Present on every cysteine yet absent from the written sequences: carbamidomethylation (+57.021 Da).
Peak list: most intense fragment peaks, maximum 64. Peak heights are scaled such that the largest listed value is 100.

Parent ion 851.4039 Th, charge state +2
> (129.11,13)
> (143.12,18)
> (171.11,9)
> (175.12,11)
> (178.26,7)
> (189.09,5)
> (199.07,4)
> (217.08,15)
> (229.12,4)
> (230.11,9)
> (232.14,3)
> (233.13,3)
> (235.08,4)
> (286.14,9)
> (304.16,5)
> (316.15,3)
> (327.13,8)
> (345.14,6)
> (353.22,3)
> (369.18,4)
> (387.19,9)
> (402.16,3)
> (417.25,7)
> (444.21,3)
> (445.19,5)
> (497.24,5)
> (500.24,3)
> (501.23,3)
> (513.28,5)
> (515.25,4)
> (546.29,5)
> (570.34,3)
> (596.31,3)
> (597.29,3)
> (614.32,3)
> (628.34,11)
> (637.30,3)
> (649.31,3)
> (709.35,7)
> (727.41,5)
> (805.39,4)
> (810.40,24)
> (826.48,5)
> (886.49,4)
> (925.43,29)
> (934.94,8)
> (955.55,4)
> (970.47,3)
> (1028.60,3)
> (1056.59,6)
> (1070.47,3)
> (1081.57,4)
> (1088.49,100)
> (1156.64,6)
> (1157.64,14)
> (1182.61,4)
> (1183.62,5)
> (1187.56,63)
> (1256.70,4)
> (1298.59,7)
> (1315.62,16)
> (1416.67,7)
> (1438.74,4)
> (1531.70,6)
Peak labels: y8 at 1088.49; y9 at 1187.56; y7 at 925.43; y6 at 810.40; a2 at 143.12; y10 at 1315.62; internal DT at 217.08; y1 at 175.12; internal TQ at 230.11; b4 at 387.19; b2 at 171.11; b3 at 286.14; internal DTQ-H2O at 327.13; y10-NH3 at 1298.59; y11 at 1416.67; y5 at 709.35; y3 at 417.25; internal DTQ at 345.14; y12 at 1531.70; y4 at 546.29; y2 at 304.16; b5-H2O at 497.24; internal DT-CO at 189.09; internal ID at 229.12; internal DT-H2O at 199.07; b5 at 515.25; b4-H2O at 369.18; internal DTQV at 444.21; b6 at 614.32; b6-H2O at 596.31; y10-H2O(2+) at 649.31; b6-NH3 at 597.29
Rank 1: GIDTQVYDTYEIER, 0.99
PTMs: none
Calculated monoisotopic mass: 1700.7893 Da
Mass error: +2.3 ppm
Matched intensity: 73%
Bond coverage: 12 of 13
Precursor neutral mass: 1700.793 Da

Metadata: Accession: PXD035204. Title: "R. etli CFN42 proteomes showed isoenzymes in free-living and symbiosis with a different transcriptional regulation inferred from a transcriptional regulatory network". Taxonomy: Rhizobium etli CFN 42. Experimental condition: strain: CFN42; material: free-living cells; setting: free-living culture; time: 6 h growth; medium: minimal medium with ammonium chloride and succinate. Cleavage enzyme: trypsin. The measurements used LTQ as the mass spectrometer and HCD for fragmentation.